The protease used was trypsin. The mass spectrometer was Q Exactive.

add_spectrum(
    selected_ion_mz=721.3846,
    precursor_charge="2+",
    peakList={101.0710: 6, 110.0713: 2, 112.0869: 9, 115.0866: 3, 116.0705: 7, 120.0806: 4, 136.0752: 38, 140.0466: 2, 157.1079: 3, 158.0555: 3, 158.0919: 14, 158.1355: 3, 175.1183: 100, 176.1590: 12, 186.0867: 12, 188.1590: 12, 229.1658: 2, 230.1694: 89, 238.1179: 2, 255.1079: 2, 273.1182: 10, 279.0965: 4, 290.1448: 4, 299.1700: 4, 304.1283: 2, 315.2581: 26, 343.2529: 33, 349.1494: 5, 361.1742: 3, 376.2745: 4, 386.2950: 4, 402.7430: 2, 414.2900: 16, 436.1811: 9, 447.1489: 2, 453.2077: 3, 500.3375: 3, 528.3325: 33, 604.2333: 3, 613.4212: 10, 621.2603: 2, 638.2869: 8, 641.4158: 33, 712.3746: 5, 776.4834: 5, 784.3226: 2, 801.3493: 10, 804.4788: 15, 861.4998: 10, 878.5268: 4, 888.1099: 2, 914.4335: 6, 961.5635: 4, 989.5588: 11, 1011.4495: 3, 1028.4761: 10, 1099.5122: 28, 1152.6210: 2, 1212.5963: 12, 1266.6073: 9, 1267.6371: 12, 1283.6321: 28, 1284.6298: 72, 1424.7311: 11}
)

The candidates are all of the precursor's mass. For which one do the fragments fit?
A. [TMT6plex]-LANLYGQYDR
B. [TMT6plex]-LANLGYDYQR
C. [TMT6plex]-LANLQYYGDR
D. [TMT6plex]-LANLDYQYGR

The answer is A. Matched b and y fragment ions: 17 for A, 11 for B, 12 for C and 10 for D.

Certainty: confident
Peak identities: 175.1183 y1, 230.1694 cleaved tag, 136.0752 Imm-Y, 343.2529 b1, 528.3325 b3, 641.4158 b4, 1099.5122 y9, 315.2581 a1, 414.2900 b2, 804.4788 b5, 158.0919 y1-NH3, 1267.6371 b9, 186.0867 int AN, 989.5588 b7, 861.4998 b6, 613.4212 a4, 801.3493 y6, 1028.4761 y8, 273.1182 y2-NH3, 112.0869 Imm-R-NH3, 436.1811 y3-NH3, 638.2869 y5, 101.0710 Imm-Q, 914.4335 y7, 349.1494 int YGQ, 776.4834 a5, 712.3746 prec-H2O(2+), 386.2950 a2, 299.1700 int ANL, 961.5635 a7, 290.1448 y2, 279.0965 int YD, 500.3375 a3, 1011.4495 y8-NH3, 157.1079 y1-H2O, 453.2077 y3, 621.2603 y5-NH3, 1152.6210 b8, 784.3226 y6-NH3